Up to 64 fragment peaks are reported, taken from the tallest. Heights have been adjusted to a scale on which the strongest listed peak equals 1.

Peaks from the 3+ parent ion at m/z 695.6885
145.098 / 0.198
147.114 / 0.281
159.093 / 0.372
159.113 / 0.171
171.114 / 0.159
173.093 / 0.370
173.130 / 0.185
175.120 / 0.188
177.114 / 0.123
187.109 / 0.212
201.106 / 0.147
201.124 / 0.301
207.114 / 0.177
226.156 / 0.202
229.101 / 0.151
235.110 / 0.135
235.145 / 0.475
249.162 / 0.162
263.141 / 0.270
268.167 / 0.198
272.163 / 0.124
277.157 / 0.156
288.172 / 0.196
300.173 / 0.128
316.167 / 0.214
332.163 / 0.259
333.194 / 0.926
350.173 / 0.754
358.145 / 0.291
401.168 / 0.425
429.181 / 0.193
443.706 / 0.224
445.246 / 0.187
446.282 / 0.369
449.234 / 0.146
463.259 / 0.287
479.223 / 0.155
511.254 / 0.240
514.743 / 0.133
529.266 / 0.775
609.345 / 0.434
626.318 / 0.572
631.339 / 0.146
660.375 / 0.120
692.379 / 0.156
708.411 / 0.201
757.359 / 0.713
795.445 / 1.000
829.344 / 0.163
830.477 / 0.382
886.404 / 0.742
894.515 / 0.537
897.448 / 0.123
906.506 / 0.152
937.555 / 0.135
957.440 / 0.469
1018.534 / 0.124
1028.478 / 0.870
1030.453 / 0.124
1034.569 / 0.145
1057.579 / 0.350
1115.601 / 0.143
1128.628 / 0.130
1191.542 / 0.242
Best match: KPTSDPMEAAYVSVYLWK
Confidence in the match: 99%
Alternatives: nothing close
Backbone bonds with an ion: 14 of 17; Source protein: Extracellular ligand-binding receptor (MSMEI_2907, I7G843); Position in protein: 324-341; Observed mass: 2084.044 Da; Order taken from the database: K1-P2, T3-D5
Fragment ions: y1 = 147.114, imm W = 159.093, internal VS-CO = 159.113, internal VS = 187.109, internal PM-CO = 201.106, internal AY-CO = 207.114, b2 = 226.156, internal PM = 229.101, internal AY = 235.110, internal YV-CO = 235.145, internal YL-CO = 249.162, internal YV = 263.141, internal YL = 277.157, internal LW = 300.173, y2-NH3 = 316.167, internal YVS-H2O = 332.163, y2 = 333.194, internal YVS = 350.173, internal PME = 358.145, internal PTSD = 401.168, internal PMEA = 429.181, b8++ = 443.706, y3 = 446.282, internal SVYL = 463.259, b9++ = 479.223, b5-H2O = 511.254, b10++ = 514.743, b5 = 529.266, y4 = 609.345, b6 = 626.318, y5 = 708.411, b7 = 757.359, y6 = 795.445, b8 = 886.404, y7 = 894.515, b9 = 957.440, b10 = 1028.478, y8 = 1057.579, b11 = 1191.542

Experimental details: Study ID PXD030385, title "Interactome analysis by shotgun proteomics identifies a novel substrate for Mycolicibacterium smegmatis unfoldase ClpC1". organism=Mycolicibacterium smegmatis MC2 155. The sample: strain: MC2155; treatment: anti-FLAG co-immunoprecipitation. Digested with trypsin. Data acquired on Q Exactive.